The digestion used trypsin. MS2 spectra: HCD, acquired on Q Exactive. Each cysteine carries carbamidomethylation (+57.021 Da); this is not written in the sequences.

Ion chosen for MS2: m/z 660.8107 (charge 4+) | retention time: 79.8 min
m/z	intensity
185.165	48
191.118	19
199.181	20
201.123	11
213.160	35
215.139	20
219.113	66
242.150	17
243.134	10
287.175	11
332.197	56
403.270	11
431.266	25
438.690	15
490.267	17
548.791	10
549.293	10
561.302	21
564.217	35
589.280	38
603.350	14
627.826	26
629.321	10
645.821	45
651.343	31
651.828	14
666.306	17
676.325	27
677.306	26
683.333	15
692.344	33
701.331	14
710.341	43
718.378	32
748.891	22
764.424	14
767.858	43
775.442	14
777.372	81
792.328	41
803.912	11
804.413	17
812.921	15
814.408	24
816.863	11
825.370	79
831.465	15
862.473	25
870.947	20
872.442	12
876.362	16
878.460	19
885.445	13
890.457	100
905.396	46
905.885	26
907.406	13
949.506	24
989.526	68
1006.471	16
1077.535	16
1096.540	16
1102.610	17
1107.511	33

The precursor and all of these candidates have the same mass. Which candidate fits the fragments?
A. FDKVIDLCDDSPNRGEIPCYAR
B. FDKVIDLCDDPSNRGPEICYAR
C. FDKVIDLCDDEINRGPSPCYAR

C, FDKVIDLCDDEINRGPSPCYAR. Ion types: b and y; matched: 9 for A, 8 for B and 12 for C.

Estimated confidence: 99%
Matched peaks: 490.267 = b4, 589.280 = y10^2, 603.350 = b5, 645.821 = y11^2, 666.306 = y5, 701.331 = y12-H2O^2, 710.341 = y12^2, 718.378 = b6, 767.858 = y13^2, 816.863 = y14-NH3^2, 825.370 = y14^2, 831.465 = b7, 905.396 = y15^2, 907.406 = y8, 1107.511 = b19-H2O^2